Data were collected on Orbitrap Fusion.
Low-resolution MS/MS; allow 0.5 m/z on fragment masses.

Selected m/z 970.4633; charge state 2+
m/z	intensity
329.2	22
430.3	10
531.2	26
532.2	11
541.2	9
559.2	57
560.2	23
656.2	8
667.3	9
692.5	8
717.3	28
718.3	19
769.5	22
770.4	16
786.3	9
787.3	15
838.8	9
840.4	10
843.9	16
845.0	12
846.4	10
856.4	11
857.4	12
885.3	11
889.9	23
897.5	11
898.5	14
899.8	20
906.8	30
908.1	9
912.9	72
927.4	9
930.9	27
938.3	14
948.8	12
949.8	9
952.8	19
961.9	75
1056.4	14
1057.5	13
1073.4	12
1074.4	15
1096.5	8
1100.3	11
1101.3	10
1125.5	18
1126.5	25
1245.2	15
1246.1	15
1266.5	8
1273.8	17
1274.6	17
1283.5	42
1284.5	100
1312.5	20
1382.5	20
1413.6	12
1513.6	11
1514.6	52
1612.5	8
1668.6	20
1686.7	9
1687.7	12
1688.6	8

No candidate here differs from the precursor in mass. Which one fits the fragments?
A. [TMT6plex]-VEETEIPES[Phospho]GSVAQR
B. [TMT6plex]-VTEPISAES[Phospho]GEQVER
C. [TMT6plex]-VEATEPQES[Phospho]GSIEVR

B - [TMT6plex]-VTEPISAES[Phospho]GEQVER. Matched fragment ions of the b and y series: 4 for A, 11 for B and 3 for C.

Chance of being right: 0.99
Annotated peaks: y6 at 717.3 | y11 at 1284.5 | b1 +[TMT6plex]-V at 329.2 | b2 +T at 430.3 | b3 +E at 559.2 | b4 +P at 656.2 | b5 +I at 769.5 | b6 +S at 856.4 | b7 +A at 927.4 | b8 +E at 1056.4 | y7-H3PO4 at 786.3 | y10-H3PO4 at 1073.4 | y11-H2O at 1266.5 | y12-H3PO4 at 1283.5 | y14-H3PO4 at 1513.6 | b3-H2O at 541.2 | b9-H3PO4 at 1125.5 | y4 or a3 at 531.2 | parent-H2O 2+ at 961.9 | b3 M+1 at 560.2